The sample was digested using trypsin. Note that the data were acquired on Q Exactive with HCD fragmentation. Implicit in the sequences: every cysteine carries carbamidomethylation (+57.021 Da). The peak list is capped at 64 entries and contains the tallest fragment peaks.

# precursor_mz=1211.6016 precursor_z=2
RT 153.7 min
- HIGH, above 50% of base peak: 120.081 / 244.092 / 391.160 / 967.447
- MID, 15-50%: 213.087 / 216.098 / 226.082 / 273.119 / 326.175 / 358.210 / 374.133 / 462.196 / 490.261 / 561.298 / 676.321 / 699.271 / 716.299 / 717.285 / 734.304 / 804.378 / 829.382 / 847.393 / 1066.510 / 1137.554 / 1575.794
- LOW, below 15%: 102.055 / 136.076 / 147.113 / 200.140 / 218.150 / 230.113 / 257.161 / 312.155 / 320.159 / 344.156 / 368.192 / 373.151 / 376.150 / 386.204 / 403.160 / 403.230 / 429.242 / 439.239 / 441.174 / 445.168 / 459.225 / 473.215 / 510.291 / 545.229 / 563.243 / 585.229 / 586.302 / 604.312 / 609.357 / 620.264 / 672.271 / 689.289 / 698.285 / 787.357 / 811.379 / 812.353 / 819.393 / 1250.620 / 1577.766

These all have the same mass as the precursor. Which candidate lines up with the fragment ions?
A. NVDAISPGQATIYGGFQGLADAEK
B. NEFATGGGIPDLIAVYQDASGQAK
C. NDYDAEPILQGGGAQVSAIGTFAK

Candidate B, NEFATGGGIPDLIAVYQDASGQAK.

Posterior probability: 0.99
Fragment annotation: y1 at 147.113 | y2 at 218.150 | y4 at 403.230 | y5 at 490.261 | y6 at 561.298 | y7 at 676.321 | y8 at 804.378 | y9 at 967.447 | y10 at 1066.510 | y11 at 1137.554 | y12 at 1250.620 | y15 at 1575.794 | b2 at 244.092 | b3 at 391.160 | b4 at 462.196 | b5 at 563.243 | b6 at 620.264 | b8 at 734.304 | b9 at 847.393 | y2-H2O at 200.140 | y4-NH3 at 386.204 | y8-NH3 at 787.357 | b2-H2O at 226.082 | b3-H2O at 373.151 | b3-NH3 at 374.133 | b4-NH3 at 445.168 | b5-H2O at 545.229 | b8-H2O at 716.299 | b8-NH3 at 717.285 | b9-H2O at 829.382 | a2 at 216.098 | a9 at 819.393 | int(PD) at 213.087 | int(ATG) at 230.113 | int(SGQ) at 273.119 | int(FAT) at 320.159 | int(ASGQ) at 344.156 | int(PDLIA) at 510.291 | int(PDLIAV) at 609.357 | imm E at 102.055 | imm F at 120.081 | imm Y at 136.076